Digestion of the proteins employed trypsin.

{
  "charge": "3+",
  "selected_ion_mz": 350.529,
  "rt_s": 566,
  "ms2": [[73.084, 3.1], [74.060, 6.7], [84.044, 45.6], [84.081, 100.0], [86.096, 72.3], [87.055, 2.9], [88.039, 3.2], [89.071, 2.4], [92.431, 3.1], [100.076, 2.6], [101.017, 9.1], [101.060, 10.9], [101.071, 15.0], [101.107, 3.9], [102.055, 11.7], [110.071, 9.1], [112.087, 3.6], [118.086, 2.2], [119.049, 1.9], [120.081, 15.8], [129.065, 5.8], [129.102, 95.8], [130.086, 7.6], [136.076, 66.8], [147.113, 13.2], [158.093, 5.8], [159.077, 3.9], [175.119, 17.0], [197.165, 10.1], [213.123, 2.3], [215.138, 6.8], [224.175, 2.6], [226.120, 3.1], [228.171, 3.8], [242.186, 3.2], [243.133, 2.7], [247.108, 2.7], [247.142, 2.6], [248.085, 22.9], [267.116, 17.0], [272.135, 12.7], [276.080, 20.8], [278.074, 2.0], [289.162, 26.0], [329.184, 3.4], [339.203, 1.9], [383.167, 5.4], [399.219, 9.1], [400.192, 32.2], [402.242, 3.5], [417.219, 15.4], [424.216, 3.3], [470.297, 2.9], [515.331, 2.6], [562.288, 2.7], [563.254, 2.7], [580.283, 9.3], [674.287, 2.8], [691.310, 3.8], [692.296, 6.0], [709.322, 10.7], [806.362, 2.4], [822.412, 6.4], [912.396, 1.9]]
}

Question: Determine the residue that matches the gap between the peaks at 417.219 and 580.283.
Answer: The separation is 163.064, consistent with tyrosine (Y) at residue mass 163.063.

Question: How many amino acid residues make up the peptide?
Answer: The peptide is 8 residues long.

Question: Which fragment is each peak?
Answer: 175.119 [y1]; 289.162 [y2]; 417.219 [y3]; 580.283 [y4]; 709.322 [y5]; 822.412 [y6]; 228.171 [b2]; 470.297 [b4]; 158.093 [y1-NH3]; 272.135 [y2-NH3]; 400.192 [y3-NH3]; 563.254 [y4-NH3]; 691.310 [y5-H2O]; 692.296 [y5-NH3]; 84.044 [imm E-H2O]; 84.081 [imm K-NH3]; 86.096 [imm L/I]; 87.055 [imm N]; 101.071 [imm Q]; 101.107 [imm K]; 102.055 [imm E]; 112.087 [imm R-NH3]; 136.076 [imm Y]

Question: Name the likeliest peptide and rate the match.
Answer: VKIEYQNR, 99%